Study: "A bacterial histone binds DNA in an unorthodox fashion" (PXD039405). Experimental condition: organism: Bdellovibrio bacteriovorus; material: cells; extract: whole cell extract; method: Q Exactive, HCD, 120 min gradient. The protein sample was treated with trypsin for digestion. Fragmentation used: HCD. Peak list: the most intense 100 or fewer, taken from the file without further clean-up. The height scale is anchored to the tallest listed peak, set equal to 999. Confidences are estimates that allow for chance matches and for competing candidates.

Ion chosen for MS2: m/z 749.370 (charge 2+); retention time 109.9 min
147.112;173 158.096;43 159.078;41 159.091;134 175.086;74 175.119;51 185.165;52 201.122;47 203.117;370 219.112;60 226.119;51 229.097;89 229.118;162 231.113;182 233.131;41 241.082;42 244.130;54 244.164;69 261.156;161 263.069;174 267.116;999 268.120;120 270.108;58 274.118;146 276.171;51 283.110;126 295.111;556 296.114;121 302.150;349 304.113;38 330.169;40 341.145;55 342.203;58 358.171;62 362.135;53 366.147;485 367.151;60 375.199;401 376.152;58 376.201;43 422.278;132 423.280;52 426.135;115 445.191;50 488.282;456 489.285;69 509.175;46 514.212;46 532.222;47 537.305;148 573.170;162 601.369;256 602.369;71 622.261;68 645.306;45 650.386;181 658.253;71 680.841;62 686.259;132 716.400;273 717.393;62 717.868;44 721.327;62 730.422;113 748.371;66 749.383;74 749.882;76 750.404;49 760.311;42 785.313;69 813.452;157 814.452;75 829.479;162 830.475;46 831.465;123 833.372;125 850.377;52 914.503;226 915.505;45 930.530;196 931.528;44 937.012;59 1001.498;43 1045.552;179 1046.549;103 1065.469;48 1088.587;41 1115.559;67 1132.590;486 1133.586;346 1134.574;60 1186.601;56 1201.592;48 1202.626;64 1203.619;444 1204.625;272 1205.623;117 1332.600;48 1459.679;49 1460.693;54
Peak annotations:
m/z 147.112: y1 +K
m/z 261.156: y2 +N
m/z 375.199: y3 +N
m/z 488.282: y4 +L
m/z 601.369: y5 +I
m/z 716.400: y6 +D
m/z 829.479: y7 +I
m/z 930.530: y8 +T
m/z 1045.552: y9 +D
m/z 1132.590: y10 +S
m/z 1203.619: y11 +A
m/z 295.111: b2 +M[+15.9949]F
m/z 366.147: b3 +A
m/z 244.130: y2-NH3
m/z 358.171: y3-NH3
m/z 1115.559: y10-NH3
m/z 1186.601: y11-NH3
m/z 231.113: b2-CH4SO
m/z 302.150: b3-CH4SO
m/z 833.372: b8-CH4SO
m/z 267.116: a2
m/z 159.078: AS internal
m/z 201.122: ID-CO internal
m/z 219.112: FA internal
m/z 229.118: ID internal
m/z 304.113: SDT internal
m/z 342.203: IDI internal
m/z 445.191: DTID internal
m/z 268.120: a2 iso1
m/z 296.114: b2 iso1
m/z 367.151: b3 iso1
m/z 376.201: y3 iso1
m/z 489.285: y4 iso1
m/z 602.369: y5 iso1
m/z 931.528: y8 iso1
m/z 1046.549: y9 iso1
m/z 1133.586: y10 iso1
m/z 1204.625: y11 iso1
m/z 1205.623: y11 iso2
Candidate: M[+15.9949]FASDTIDILNNK (good, 90%)
Modifications: oxidation on M1; Calculated mass: 1496.7181 Da; Matched intensity: 61%; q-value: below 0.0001; Source protein: Uncharacterized protein (B9G79_11670, A0A1Z3N9Q2)